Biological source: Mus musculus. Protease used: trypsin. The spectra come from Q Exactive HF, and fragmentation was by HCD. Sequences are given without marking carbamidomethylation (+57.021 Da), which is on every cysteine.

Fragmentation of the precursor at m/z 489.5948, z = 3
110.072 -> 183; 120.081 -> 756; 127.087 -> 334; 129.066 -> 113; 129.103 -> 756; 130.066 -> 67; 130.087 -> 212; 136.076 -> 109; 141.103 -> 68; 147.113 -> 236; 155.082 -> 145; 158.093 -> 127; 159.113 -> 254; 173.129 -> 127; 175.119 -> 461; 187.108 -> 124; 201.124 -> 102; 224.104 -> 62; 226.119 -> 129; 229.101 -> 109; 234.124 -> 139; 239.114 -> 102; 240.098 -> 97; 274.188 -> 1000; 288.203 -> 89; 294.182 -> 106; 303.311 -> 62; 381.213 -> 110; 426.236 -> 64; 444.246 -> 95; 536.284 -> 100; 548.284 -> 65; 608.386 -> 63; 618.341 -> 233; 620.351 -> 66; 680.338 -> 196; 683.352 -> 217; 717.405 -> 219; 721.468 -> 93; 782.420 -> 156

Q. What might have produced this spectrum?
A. GPSVTDKVFFDVR
Probability correct: 0.99
Could also be: none

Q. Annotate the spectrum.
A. 120.081 -> immonium F; 127.087 -> a2; 155.082 -> b2; 158.093 -> y1-NH3; 159.113 -> internal SV-CO; 173.129 -> internal VT-CO; 175.119 -> y1; 187.108 -> internal SV; 201.124 -> internal VT; 224.104 -> b3-H2O; 274.188 -> y2; 444.246 -> internal VTDK; 536.284 -> y4; 683.352 -> y5; 782.420 -> y6

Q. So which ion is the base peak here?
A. Ion: y2. m/z: 274.188. Corresponds to the last 2 residues (VR), charge 1+.

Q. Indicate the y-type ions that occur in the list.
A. y1, y2, y4, y5 and y6.

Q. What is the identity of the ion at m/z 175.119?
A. m/z 175.119 represents y1, namely the last residue (R), charge 1+.

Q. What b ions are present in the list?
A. b2.